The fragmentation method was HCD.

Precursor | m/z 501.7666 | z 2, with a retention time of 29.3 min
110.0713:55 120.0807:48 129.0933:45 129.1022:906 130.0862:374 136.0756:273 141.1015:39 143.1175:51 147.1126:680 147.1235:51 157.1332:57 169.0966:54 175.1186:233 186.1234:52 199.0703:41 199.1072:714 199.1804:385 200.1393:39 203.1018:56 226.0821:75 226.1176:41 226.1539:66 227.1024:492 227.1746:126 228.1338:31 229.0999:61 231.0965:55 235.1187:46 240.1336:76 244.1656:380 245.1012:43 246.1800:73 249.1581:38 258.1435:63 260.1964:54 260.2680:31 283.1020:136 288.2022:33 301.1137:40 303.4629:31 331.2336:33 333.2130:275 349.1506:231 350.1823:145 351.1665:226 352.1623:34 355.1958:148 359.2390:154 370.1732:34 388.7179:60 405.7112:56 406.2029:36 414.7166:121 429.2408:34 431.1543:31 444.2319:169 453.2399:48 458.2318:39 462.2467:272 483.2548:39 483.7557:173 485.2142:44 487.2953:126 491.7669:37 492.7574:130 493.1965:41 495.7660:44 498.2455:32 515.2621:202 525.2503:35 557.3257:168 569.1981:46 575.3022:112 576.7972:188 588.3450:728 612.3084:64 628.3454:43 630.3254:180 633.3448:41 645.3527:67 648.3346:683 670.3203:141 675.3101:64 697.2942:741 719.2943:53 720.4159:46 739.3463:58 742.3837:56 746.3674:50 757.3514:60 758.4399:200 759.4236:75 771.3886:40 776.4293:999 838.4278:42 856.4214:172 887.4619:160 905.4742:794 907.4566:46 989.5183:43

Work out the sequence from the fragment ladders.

A precursor at m/z 501.7666 with charge 2+ means a neutral mass of 1001.519 Da.

For the y series, read from the C-terminus and start from water plus a proton (19.018):
y1 147.1126: +128.0948 = K
y2 246.1800: +99.0674 = V
y3 333.2130: +87.0330 = S
y5 648.3346: +315.1216 = maybe E + W; order not shown
y6 776.4293: +128.0947 = K
y7 905.4742: +129.0449 = E
From the final y ion to the full peptide (MH+): 97.05 = P

Stepping through the b ions from the N-terminus, beginning from a proton (1.007):
b2 227.1024: +226.0951 = maybe E + P; order not shown
b3 355.1958: +128.0934 = K
b5 670.3203: +315.1245 = maybe E + W; order not shown
b6 757.3514: +87.0311 = S
b7 856.4214: +99.0700 = V
Step from the final b ion to the whole peptide (MH+ - H2O): 128.09 = K

Reading, N- to C-terminus: PEK[315.1245]SVK (unresolved stretches are given as masses).

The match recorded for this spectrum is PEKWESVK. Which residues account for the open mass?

- WE: calculated 315.122, observed 315.1245
The whole peptide comes to 1001.518 Da, against 1001.519 measured.

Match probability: 99%
Peak labels: y1-H2O at 129.1022 | y1-NH3 at 130.0862 | y1 at 147.1126 | a2 at 199.1072 | b2 at 227.1024 | EK-H2O internal at 240.1336 | y2 at 246.1800 | EK internal at 258.1435 | y3 at 333.2130 | b3 at 355.1958 | b6-H2O 2+ at 370.1732 | y6 2+ at 388.7179 | y7-H2O 2+ at 444.2319 | y7 2+ at 453.2399 | precursor-H2O 2+ at 492.7574 | y5-H2O at 630.3254 | y5 at 648.3346 | b5 at 670.3203 | b6-H2O at 739.3463 | b6 at 757.3514 | y6 at 776.4293 | b7 at 856.4214 | y7-H2O at 887.4619 | y7 at 905.4742